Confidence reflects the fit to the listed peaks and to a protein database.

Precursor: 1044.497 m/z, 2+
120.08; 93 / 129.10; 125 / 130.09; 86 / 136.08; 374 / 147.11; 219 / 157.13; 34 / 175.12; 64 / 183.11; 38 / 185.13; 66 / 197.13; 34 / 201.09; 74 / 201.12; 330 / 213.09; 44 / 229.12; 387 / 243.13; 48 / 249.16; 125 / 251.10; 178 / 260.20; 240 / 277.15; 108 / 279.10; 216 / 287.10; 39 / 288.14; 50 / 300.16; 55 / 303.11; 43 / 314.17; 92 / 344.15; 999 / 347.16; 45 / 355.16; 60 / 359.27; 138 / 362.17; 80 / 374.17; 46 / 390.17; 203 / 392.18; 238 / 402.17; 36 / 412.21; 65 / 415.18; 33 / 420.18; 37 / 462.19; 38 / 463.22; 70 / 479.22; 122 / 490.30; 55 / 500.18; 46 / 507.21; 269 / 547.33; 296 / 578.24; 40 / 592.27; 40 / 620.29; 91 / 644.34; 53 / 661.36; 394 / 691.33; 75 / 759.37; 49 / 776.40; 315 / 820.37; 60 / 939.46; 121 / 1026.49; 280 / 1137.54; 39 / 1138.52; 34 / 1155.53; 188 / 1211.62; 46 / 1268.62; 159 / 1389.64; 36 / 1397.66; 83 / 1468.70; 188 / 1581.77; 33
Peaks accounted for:
mz,ion
147.11,y1
260.20,y2
359.27,y3
490.30,y4
547.33,y5
661.36,y6
776.40,y7
939.46,y8
1026.49,y9
1155.53,y10
1268.62,y11
1397.66,y12
1468.70,y13
229.12,b2
344.15,b3
507.21,b4
620.29,b5
691.33,b6
820.37,b7
129.10,y1-H2O
130.09,y1-NH3
644.34,y6-NH3
759.37,y7-NH3
201.12,a2
479.22,a4
157.13,internal LA-CO
185.13,internal LA
201.09,internal AE
243.13,internal EL
249.16,internal YL-CO
251.10,internal SY
277.15,internal YL
279.10,internal DY
287.10,internal N(+0.98)NG
288.14,internal GMV
303.11,internal NGM
314.17,internal LAE
392.18,internal LDY
463.22,internal DYLA
136.08,imm. Y
Best candidate: DLDYLAELESYN(+0.98)NGMVLK
Match probability: 0.85
Next best: DLDYLAELESYNN(+0.98)GMVLK (0.10)
The fragments leave the site open.
PTMs: deamidation on N12
Matched intensity: 85%
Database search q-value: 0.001
Precursor neutral mass: 2086.979 Da

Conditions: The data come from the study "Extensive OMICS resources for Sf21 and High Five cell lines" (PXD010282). The study's record names Spodoptera frugiperda and Trichoplusia ni. The sample: strain: Sf21; material: cells; extract: tryptic peptides, high pH reversed-phase prefractionated; method: MaxQuant Andromeda peak list, HCD FTMS. Peptides were produced with trypsin as the protease. Fragments with a clear isotope pattern were recalculated as singly charged ions.